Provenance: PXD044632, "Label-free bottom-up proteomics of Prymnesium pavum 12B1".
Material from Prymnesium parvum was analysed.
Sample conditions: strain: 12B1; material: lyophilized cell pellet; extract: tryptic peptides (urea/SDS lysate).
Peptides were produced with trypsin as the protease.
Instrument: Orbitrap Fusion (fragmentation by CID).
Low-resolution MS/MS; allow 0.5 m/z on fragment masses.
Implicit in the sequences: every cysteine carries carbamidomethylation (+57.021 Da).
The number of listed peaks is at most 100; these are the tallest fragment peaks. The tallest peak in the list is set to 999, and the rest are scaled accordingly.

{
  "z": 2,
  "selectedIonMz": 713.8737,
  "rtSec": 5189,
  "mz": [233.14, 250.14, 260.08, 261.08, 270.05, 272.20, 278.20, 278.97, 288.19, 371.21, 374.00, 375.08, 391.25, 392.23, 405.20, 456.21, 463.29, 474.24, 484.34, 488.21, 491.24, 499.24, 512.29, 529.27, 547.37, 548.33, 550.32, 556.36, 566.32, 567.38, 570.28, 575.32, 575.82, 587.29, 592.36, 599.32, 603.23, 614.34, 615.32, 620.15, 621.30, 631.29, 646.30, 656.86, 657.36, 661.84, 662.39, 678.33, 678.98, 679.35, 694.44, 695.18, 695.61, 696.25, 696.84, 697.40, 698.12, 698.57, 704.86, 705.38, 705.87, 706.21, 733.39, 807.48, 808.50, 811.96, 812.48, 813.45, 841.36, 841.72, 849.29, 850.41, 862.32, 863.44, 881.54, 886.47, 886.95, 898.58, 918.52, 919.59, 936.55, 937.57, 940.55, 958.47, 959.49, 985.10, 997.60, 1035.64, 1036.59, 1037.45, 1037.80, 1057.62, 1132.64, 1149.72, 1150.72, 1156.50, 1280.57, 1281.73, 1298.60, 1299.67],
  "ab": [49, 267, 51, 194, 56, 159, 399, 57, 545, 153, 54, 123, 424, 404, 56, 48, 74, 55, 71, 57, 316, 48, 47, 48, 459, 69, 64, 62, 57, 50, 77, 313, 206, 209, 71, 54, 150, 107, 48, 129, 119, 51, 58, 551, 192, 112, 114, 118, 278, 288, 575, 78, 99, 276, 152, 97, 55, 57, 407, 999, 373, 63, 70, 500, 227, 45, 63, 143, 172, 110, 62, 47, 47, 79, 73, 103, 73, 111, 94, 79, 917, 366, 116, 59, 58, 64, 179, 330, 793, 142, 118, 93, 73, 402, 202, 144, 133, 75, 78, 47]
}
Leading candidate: NYNVELFRPFK, 99%
Mods: none | Calculated monoisotopic mass: 1425.7405 Da | Precursor mass error: -5.3 ppm | Share of listed intensity explained: 51% | Cleavages seen: 9 of 10 | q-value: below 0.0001 | Measured neutral mass: 1425.733 Da
Fragment ions:
  936.55 y7
  1036.59 b8
  694.44 y5
  656.86 y10++
  807.48 y6
  547.37 y4
  391.25 y3
  704.86 prec-H2O++
  1149.72 y9
  278.20 b2
  937.57 y7 M+1
  1035.64 y8
  491.24 b4
  575.32 y9++
  250.14 a2
  808.50 y6 M+1
  1150.72 y9 M+1
  261.08 b2-NH3
  603.23 b5-NH3
  1037.45 b8 M+1
  1280.57 b10
  375.08 b3-NH3
  918.52 y7-H2O
  863.44 b7-NH3
  1281.73 b10 M+1
  463.29 a4
  1132.64 y9-NH3
  733.39 b6
  548.33 y4 M+1
  474.24 b4-NH3
  260.08 b2-H2O
  529.27 y4-H2O